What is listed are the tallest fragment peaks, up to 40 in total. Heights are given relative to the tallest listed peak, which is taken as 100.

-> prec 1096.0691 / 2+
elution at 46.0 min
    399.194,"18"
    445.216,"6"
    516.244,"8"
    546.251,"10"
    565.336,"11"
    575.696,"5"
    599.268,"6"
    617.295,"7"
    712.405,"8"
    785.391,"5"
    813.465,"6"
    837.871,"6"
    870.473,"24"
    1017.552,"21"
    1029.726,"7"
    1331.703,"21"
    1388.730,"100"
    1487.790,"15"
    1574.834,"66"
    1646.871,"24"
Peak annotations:
399.194: b4
516.244: int. PAEFA
546.251: b5
565.336: y5
617.295: b6
712.405: y6
785.391: b8-18
813.465: y7
870.473: y8
1017.552: y9
1331.703: y12
1388.730: y13
1487.790: y14
1574.834: y15
Candidate peptides:
#1 TPAEFASVGSNIFGTFGTFLK (90%)
Modifications: none | Mass error: +10.9 ppm | Share of listed intensity explained: 86% | Source protein: Glutathione S-transferase DHAR1, mitochondrial (DHAR1, Q9FWR4) | Residues: 91-111 | Precursor neutral mass: 2190.124 Da | Order taken from the database: T1-E4, S10-I12, G17-K21

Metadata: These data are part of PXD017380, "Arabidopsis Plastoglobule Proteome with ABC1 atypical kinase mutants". Species of origin: Arabidopsis thaliana. Proteolysis: trypsin. Instrument used: Q Exactive.